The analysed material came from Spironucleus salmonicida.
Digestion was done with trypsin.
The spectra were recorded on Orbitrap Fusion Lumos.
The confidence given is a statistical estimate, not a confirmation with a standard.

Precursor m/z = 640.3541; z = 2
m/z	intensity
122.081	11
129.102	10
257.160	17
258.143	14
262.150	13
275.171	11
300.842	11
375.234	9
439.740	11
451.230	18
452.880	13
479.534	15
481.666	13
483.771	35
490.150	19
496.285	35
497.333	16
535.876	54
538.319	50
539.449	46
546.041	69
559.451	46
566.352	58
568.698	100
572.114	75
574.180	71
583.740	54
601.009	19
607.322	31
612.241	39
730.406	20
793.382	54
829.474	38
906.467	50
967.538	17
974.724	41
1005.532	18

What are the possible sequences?
LAEHVQDIVQK
Conf.: 0.99

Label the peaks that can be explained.
129.102: y1-H2O
257.160: y2-H2O
258.143: y2-NH3
275.171: y2
451.230: b4
483.771: y8²⁺
730.406: y6
793.382: b7
829.474: y7
906.467: b8
1005.532: b9

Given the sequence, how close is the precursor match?
The m/z should be 640.3539 in theory, so the error is +0.3 ppm.